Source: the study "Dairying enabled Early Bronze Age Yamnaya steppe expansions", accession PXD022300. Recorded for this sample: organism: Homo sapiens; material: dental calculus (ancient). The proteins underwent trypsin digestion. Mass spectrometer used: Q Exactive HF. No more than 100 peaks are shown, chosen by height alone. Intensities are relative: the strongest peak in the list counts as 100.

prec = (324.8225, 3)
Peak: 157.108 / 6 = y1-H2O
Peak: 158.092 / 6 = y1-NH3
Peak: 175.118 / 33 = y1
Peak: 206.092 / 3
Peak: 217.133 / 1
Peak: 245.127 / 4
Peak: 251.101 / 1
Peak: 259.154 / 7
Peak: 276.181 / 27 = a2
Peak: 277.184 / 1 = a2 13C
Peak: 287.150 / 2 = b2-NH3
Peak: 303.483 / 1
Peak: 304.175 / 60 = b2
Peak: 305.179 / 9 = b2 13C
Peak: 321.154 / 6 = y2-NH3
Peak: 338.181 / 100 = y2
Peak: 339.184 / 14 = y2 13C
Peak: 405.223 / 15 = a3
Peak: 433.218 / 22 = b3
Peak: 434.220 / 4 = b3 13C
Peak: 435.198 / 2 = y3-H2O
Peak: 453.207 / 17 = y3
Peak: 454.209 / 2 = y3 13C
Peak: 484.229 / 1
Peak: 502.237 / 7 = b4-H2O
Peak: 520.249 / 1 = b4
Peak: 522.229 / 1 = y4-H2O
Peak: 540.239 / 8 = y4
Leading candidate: RFESDYR - 98%
Modifications: none | Intensity explained: 95% | Backbone bonds with an ion: 5 of 6 | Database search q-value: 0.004 | Neutral mass: 971.446 Da | Stretches of unproven order: R1-F2